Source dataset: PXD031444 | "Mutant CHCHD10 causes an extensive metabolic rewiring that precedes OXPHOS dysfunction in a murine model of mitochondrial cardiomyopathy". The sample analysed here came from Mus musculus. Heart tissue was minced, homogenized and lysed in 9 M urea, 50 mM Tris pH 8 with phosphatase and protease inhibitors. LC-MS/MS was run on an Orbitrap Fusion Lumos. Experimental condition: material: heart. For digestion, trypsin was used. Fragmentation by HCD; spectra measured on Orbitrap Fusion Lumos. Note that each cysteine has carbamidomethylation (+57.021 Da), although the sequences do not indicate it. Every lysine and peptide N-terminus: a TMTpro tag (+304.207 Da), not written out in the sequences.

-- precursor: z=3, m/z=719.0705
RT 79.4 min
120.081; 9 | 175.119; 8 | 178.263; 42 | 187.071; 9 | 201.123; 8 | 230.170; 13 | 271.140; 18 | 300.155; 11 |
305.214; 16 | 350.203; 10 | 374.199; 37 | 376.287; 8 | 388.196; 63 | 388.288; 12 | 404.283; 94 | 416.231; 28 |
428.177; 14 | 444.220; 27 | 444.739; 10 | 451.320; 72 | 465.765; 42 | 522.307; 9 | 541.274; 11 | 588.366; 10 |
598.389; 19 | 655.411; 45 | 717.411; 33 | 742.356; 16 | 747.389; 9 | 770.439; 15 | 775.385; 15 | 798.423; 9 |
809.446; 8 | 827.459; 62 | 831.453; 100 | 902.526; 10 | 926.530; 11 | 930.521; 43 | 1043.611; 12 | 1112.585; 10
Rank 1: VPSENVLGEVGDGFK (confidence 99%)
Modified residues: only the fixed ones
Chemical formula: C84[13C]14H157N19[15N]4O30
Calculated mass: 2154.1818 Da
Precursor mass error: +3.7 ppm
Explained intensity: 61%
Bond coverage: 12 of 14
From protein: Very long-chain specific acyl-CoA dehydrogenase, mitochondrial (Acadvl, P50544)
Position in protein: 318-332
Organism: Mus musculus
Neutral mass: 2154.190 Da
Peak assignments:
immonium F 120.081
int(GE) 187.071
int(LGE) 300.155
whole tag 305.214
a1 376.287
b1 404.283
int(PSEN) 428.177
y1 451.320
b3 588.366
y2 598.389
y3 655.411
b4 717.411
y4 770.439
y5-H2O 809.446
y5 827.459
b5 831.453
a6 902.526
y6 926.530
b6 930.521
b7 1043.611
y8 1112.585